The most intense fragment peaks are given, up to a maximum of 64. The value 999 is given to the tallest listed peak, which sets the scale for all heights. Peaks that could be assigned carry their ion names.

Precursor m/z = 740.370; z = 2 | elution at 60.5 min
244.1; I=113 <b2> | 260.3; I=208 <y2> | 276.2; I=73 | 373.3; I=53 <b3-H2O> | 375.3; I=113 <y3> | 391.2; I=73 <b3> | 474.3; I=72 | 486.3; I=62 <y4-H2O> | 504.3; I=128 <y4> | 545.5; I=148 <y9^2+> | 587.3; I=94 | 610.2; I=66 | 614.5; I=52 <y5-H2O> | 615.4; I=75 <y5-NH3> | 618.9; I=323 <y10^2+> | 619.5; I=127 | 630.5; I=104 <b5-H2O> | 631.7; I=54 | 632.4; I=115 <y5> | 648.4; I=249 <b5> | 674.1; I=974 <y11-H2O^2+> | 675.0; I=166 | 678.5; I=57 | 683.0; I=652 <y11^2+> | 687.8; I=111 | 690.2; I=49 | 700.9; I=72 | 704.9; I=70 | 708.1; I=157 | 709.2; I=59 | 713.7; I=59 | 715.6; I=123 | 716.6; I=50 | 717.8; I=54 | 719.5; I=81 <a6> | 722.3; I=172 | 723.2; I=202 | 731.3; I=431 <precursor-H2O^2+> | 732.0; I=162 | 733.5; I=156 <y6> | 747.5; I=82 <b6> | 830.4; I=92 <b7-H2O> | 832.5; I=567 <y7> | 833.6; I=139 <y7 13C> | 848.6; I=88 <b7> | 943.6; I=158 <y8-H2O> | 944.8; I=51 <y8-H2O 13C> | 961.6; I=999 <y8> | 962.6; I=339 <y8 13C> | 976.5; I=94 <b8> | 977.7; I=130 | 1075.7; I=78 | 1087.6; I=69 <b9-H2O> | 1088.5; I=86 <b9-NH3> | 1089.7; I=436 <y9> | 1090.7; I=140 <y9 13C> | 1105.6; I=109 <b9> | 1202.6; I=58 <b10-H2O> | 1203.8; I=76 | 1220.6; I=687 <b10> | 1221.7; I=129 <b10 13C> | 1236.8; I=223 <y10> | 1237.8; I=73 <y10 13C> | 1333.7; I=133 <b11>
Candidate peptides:
* DQFKEVTQEDLK (confidence 99%)
PTMs: none
Theoretical neutral mass: 1478.7253 Da
Matched intensity: 79%
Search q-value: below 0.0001
Taxon: Staphylococcus aureus
Order not shown by the fragments: none

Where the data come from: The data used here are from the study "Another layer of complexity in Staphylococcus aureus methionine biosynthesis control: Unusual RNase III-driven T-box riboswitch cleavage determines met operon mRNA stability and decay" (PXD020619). The material is from Staphylococcus aureus subsp. aureus str. Newman. Proteins were digested with trypsin. Method used for fragmentation: CID. Fragment masses are of low resolution, good to about 0.5 m/z.